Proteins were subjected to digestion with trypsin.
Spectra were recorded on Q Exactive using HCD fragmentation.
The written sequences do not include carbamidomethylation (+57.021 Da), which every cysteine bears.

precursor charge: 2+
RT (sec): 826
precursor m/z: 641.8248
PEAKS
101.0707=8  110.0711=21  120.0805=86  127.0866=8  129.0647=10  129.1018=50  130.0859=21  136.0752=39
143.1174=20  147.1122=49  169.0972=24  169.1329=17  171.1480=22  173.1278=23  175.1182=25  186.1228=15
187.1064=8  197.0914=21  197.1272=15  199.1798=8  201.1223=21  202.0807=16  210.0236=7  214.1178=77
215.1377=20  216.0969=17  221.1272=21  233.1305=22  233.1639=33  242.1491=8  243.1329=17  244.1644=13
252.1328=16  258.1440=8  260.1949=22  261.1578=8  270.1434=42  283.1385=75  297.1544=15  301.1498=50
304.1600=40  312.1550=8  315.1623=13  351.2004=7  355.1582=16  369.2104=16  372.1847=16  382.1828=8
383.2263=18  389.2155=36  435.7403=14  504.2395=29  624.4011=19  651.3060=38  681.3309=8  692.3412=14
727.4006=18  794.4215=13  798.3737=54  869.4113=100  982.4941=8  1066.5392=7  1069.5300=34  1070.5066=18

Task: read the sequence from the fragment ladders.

Given a precursor m/z of 641.8248 and a charge of 2+, the neutral mass equals 1281.635 Da.

y series, read from the C-terminus, starting from water plus a proton (19.018):
y1 147.1122: +128.0944 = K
y3 389.2155: +242.1033 = possibly N + Q
y4 504.2395: +115.0240 = D
y5 651.3060: +147.0665 = F
y6 798.3737: +147.0677 = F
y7 869.4113: +71.0376 = A
y8 982.4941: +113.0828 = L/I
y9 1069.5300: +87.0359 = S
The gap from the last y ion to the whole peptide (MH+) is 213.11, which corresponds to possibly G + R, or N + V

b series, N-terminal end first, starting from the mass of a proton (1.007):
b2 214.1178: +213.1105 = possibly G + R, or N + V
b3 301.1498: +87.0320 = S

Combined: {213.1105}SLAFFD{242.1033}K. These steps give only the mass of each gap. Leu and Ile weigh the same, so both are written L.

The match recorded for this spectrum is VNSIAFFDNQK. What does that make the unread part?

VN accounts for the 213.1105 gap (calc. 213.111).
NQ accounts for the 242.1033 gap (calc. 242.102).
Peptide mass: 1281.635 Da (calculated).

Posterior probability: 99%
Ions assigned: 869.4113 [y7+] | 120.0805 [F immonium] | 214.1178 [b2+] | 283.1385 [b3-H2O+] | 798.3737 [y6+] | 129.1018 [y1-H2O+] | 301.1498 [b3+] | 147.1122 [y1+] | 651.3060 [y5+] | 389.2155 [y3+] | 1069.5300 [y9+] | 504.2395 [y4+] | 173.1278 [int. SI-CO] | 197.0914 [b2-NH3+] | 201.1223 [int. SI] | 130.0859 [y1-NH3+] | 202.0807 [int. NS] | 372.1847 [y3-NH3+] | 186.1228 [a2+] | 297.1544 [int. NSI-H2O] | 315.1623 [int. NSI] | 101.0707 [Q immonium] | 258.1440 [y2-NH3+] | 982.4941 [y8+]